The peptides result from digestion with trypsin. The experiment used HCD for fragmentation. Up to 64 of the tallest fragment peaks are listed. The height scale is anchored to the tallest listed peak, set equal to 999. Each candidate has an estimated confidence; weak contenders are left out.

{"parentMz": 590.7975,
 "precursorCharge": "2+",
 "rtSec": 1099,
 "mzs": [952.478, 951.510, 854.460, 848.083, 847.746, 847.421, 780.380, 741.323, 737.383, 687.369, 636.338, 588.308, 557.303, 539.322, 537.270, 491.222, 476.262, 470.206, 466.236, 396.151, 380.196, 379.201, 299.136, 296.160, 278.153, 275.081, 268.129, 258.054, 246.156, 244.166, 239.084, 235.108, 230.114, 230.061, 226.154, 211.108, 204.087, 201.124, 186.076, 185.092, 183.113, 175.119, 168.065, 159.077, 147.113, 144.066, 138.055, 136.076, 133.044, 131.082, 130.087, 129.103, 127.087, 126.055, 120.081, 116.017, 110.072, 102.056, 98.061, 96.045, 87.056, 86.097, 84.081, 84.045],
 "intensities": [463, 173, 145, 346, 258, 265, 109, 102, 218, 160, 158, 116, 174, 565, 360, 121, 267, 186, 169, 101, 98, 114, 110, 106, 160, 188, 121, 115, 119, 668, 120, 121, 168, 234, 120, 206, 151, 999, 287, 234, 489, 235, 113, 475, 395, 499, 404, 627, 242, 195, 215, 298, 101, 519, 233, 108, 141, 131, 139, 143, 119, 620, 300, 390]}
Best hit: EVGGTTVASTMK (99%)
Mods: none; Molecular formula: C48H85N13O19S; Precursor error: -0.1 ppm; Intensity explained: 29%; Cleavages seen: 8 of 11; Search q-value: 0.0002; Measured neutral mass: 1179.580 Da; Order taken from the database: E1-V2, G3-T5
Peak assignments:
84.045,imm. E-H2O
84.081,imm. K-NH3
102.056,a1+
129.103,y1-H2O+
130.087,y1-NH3+
147.113,y1+
201.124,a2+
211.108,b2-H2O+
268.129,b3-H2O+
278.153,y2+
379.201,y3+
466.236,y4+
537.270,y5+
636.338,y6+
737.383,y7+
952.478,y10+